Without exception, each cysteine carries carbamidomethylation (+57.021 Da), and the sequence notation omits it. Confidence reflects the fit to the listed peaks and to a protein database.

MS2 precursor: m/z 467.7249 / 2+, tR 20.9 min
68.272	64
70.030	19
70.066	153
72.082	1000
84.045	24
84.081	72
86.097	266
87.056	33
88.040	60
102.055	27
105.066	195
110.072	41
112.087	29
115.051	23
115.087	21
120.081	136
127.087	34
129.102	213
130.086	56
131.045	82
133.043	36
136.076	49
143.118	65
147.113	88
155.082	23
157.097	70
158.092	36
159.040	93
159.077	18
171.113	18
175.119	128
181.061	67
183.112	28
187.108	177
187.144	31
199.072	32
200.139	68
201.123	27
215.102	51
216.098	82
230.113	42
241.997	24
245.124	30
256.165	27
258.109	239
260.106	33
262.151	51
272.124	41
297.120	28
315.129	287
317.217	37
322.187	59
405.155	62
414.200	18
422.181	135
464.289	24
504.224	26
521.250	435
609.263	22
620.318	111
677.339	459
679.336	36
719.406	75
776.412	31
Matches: {"(carb)-DVGVVCSR": "99%"}
Mods: carbamylation on the N-terminus | Chemical formula: C36H63N13O14S | Share of listed intensity explained: 62% | Bonds covered: 7 of 7 | Source protein: Scavenger receptor cysteine-rich type 1 protein M130 (CD163, Q86VB7) | Residues: 572-579 | Neutral mass: 933.435 Da | Residues the ladder does not order: none
Peak annotations:
72.082	Imm-V
88.040	Imm-D
112.087	Imm-R-17
129.102	internal-VG-28
131.045	a1
133.043	Imm-C(cam)
157.097	internal-VG
158.092	y1-17
159.040	b1
175.119	y1
230.113	a2
245.124	y2-17
256.165	internal-VGV
258.109	b2
260.106	internal-VC
262.151	y2
297.120	b3-18
315.129	b3
405.155	y3-17
414.200	b4
422.181	y3
504.224	y4-17
521.250	y4
620.318	y5
677.339	y6
776.412	y7

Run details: The sample derives from Homo sapiens. Sample conditions: material: lung tissue; clinical group: lung squamous cell carcinoma tumor; method: label-free LC-MS/MS, Q Exactive, basic reversed-phase fractionation; fraction: bRPLC fraction 11. Proteins were digested with trypsin. Acquired with HCD fragmentation.